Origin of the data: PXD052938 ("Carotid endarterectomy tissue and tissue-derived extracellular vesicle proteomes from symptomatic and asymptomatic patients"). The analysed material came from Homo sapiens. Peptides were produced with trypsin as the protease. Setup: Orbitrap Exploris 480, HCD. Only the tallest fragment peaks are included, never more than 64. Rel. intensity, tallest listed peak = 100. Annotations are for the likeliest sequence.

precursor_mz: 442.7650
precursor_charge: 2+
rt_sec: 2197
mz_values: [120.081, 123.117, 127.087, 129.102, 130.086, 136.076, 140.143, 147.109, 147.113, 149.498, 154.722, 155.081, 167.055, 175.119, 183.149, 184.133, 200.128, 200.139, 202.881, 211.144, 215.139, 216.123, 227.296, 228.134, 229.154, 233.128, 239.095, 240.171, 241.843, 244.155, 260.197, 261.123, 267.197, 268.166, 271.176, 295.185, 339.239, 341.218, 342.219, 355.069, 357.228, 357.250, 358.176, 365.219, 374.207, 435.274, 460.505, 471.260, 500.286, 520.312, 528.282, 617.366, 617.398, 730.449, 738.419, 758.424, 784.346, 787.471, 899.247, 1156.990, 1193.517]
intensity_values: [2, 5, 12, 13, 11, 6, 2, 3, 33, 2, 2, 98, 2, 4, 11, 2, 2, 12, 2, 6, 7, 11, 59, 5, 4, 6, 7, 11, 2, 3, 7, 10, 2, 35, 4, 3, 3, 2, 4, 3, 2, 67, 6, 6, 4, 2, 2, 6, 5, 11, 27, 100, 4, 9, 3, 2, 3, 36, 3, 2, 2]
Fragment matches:
- 147.113: y1 +K
- 260.197: y2 +I
- 357.250: y3 +P
- 520.312: y4 +Y
- 617.366: y5 +P
- 730.449: y6 +I
- 787.471: y7 +G
- 155.081: b2 +PG
- 268.166: b3 +I
- 365.219: b4 +P
- 528.282: b5 +Y
- 738.419: b7 +PI
- 129.102: y1-H2O
- 130.086: y1-NH3
- 339.239: y3-H2O
- 127.087: a2
- 240.171: a3
- 500.286: a5
- 183.149: int(IP-CO)
- 211.144: int(IP)
- 233.128: int(PY-CO)
- 261.123: int(PY)
- 358.176: int(PYP)
- 374.207: int(IPY)
- 471.260: int(IPYP)
- 136.076: immonium Y
Peptide call: PGIPYPIK
Confidence in the match: 99%
Elemental formula: C44H69N9O10 | Matched intensity: 75% | Bond coverage: 7 of 7